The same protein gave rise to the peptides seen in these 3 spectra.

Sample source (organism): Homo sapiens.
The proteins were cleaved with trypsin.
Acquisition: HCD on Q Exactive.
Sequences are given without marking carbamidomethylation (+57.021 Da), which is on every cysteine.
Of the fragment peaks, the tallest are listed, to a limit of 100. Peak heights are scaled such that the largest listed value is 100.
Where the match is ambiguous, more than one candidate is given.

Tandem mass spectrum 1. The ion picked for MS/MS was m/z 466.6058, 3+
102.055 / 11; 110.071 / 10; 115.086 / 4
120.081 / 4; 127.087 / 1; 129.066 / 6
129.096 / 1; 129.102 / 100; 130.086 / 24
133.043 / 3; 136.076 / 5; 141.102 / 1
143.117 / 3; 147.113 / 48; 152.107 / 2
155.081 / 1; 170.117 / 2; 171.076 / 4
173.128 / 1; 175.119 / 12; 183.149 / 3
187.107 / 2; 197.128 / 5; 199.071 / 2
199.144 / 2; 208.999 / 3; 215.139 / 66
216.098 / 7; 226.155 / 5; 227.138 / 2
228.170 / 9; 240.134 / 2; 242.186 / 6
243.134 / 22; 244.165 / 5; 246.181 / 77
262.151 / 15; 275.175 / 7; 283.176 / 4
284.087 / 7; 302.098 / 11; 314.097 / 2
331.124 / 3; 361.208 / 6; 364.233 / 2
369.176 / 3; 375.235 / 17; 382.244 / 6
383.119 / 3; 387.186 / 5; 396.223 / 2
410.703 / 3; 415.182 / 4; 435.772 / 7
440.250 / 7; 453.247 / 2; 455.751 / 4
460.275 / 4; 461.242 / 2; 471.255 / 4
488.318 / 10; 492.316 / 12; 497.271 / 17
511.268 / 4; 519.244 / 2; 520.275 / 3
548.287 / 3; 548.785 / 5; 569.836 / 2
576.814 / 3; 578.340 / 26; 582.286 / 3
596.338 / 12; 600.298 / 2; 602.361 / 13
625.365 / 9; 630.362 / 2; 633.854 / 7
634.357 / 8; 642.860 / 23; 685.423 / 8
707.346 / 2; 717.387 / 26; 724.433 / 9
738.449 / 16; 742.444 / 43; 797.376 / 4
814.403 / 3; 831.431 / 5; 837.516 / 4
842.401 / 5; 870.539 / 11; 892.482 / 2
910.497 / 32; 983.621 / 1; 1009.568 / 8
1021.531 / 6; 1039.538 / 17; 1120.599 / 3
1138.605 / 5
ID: LEGDLKGPKVDVK (confidence 99%)
Peak labels: 129.102 is y1-H2O | 246.181 is y2 | 215.139 is a2 | 147.113 is y1 | 742.444 is y7 | 578.340 is y11++ | 130.086 is y1-NH3 | 642.860 is y12++ | 243.134 is b2 | 492.316 is y9++ | 870.539 is y8 | 302.098 is internal EGD | 102.055 is imm(E) | 228.170 is y2-H2O | 724.433 is y7-H2O | 634.357 is y12-H2O++ isotope | 685.423 is y6 | 435.772 is y8++ | 284.087 is internal EGD-H2O | 440.250 is internal PKVD | 633.854 is y12-H2O++ | 242.186 is internal LK | 361.208 is y3 | 382.244 is internal GPKV | 226.155 is internal PK | 387.186 is a4 | 415.182 is b4 | 460.275 is y4 | 283.176 is internal KGP | 576.814 is b11++ | 127.087 is internal GP-CO | 155.081 is internal GP | 983.621 is y9

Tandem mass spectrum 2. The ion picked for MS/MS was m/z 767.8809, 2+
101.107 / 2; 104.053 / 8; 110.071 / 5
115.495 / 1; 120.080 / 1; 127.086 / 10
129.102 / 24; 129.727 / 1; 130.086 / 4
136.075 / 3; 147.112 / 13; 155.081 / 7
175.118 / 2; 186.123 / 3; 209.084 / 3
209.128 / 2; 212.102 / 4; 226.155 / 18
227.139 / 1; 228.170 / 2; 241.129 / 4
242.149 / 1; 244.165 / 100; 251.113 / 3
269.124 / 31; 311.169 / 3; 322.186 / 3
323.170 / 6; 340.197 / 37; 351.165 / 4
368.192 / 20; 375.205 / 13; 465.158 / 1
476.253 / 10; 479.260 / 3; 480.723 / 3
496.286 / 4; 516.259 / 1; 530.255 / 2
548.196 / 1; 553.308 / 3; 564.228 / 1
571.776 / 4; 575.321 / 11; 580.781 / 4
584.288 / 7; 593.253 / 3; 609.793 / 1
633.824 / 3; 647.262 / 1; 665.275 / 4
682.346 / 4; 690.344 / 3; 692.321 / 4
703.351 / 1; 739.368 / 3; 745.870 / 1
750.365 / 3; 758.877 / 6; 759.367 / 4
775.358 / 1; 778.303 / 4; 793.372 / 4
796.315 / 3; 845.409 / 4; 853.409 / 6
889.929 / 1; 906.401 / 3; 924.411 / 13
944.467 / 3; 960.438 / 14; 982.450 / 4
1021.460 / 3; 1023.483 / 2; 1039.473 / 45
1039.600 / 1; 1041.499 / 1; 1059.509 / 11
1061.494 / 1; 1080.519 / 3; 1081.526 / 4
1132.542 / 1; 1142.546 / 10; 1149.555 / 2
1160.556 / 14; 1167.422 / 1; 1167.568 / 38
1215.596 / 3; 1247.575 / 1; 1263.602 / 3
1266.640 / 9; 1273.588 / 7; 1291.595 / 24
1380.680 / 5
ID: GPNVKGEYDVTMPK (confidence 99%)
Peak labels: 244.165 is y2 | 1039.473 is y9 | 1167.568 is y10 | 340.197 is a4 | 269.124 is b3 | 129.102 is y1-H2O | 1291.595 is b12 | 368.192 is b4 | 226.155 is y2-H2O | 960.438 is b9 | 1160.556 is b11 | 375.205 is y3 | 147.112 is y1 | 1059.509 is b10 | 575.321 is y5 | 127.086 is a2 | 476.253 is y4 | 1142.546 is b11-H2O | 1266.640 is y11 | 104.053 is imm(M) | 155.081 is b2 | 1273.588 is b12-H2O | 584.288 is y10++ | 853.409 is y7 | 758.877 is precursor-H2O++ | 1380.680 is y12 | 571.776 is b11-H2O++ | 496.286 is b5 | 982.450 is y8 | 682.346 is b7 | 241.129 is a3 | 351.165 is b4-NH3 | 580.781 is b11++ | 130.086 is y1-NH3 | 212.102 is internal PN | 845.409 is b8 | 759.367 is precursor-NH3++ | 553.308 is b6 | 479.260 is b5-NH3 | 690.344 is y6 | 136.075 is imm(Y) | 480.723 is b9++ | 251.113 is b3-H2O | 186.123 is internal KG | 311.169 is internal PNV | 739.368 is y13++ | 1021.460 is y9-H2O | 633.824 is y11++ | 1263.602 is a12 | 101.107 is imm(K) | 1149.555 is y10-H2O | 228.170 is internal VK | 530.255 is b10++ | 465.158 is internal GEYD | 227.139 is y2-NH3 | 1041.499 is b10-H2O

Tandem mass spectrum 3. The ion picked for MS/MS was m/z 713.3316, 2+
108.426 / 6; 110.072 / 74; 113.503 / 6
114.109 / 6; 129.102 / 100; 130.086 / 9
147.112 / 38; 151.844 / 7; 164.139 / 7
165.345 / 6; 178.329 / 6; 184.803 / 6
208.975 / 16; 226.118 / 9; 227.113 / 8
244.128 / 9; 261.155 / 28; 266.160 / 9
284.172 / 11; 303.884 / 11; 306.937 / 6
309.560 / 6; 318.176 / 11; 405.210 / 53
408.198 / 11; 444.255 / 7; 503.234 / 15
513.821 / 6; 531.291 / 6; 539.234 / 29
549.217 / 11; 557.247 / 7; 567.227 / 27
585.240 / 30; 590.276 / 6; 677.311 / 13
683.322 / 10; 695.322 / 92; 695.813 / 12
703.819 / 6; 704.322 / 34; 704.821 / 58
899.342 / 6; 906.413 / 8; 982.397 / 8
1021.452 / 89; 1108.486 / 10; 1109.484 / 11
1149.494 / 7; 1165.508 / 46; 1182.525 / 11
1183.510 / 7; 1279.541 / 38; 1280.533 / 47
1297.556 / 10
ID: SRLSSSSSNDSGNK (confidence 99%)
Peak labels: 129.102 is y1-H2O | 1021.452 is b10 | 704.821 is precursor-NH3++ | 405.210 is y4 | 1280.533 is b13 isotope | 1165.508 is b12 | 1279.541 is b13 | 147.112 is y1 | 704.322 is precursor-H2O++ | 261.155 is y2 | 318.176 is y3 | 1182.525 is y12 | 1109.484 is b11 isotope | 1108.486 is b11 | 130.086 is y1-NH3 | 244.128 is y2-NH3 | 227.113 is b2-NH3 | 906.413 is b9 | 982.397 is y10 | 444.255 is b4 | 531.291 is b5

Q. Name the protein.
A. Neuroblast differentiation-associated protein AHNAK (AHNAK, Q09666).